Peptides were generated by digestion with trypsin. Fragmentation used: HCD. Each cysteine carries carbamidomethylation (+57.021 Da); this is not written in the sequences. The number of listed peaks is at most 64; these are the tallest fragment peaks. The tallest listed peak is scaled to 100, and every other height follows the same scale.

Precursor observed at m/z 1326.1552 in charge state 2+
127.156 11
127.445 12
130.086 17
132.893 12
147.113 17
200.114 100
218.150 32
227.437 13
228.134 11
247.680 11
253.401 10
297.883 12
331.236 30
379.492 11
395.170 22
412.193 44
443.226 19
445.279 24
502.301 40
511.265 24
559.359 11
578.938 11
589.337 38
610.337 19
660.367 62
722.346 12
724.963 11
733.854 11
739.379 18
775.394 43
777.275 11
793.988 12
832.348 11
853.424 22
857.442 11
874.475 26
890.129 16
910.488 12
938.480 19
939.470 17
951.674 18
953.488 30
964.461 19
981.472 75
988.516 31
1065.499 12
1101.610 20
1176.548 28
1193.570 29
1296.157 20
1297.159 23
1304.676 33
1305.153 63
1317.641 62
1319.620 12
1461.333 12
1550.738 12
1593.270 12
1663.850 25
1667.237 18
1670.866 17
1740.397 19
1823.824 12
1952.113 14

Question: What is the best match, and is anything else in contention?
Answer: (carb)-RPDVVENQPDAASQLNVDASGNLAK - 0.99

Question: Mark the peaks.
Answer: y1-NH3 130.086, y1 147.113, b1 200.114, y2 218.150, int(LN) 228.134, y3 331.236, b3-NH3 395.170, b3 412.193, int(SQLN) 443.226, y4 445.279, y5 502.301, b4 511.265, y6 589.337, b5 610.337, y7 660.367, b6-NH3 722.346, b6 739.379, y8 775.394, b7 853.424, y9-NH3 857.442, y9 874.475, a8 953.488, b8-NH3 964.461, b8 981.472, y10 988.516, y11 1101.610, b10-NH3 1176.548, b10 1193.570, p-NH3²⁺ 1317.641, b14 1550.738, y17 1670.866

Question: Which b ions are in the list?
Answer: b1, b3, b4, b5, b6, b7, b8, b10 and b14.

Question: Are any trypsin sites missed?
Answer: Zero.

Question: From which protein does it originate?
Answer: Methionine adenosyltransferase 2 subunit beta (MAT2B, Q9NZL9), residues 98 to 122.

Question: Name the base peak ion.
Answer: m/z 200.114 is identified as b1, representing the first residue (R), charge 1+.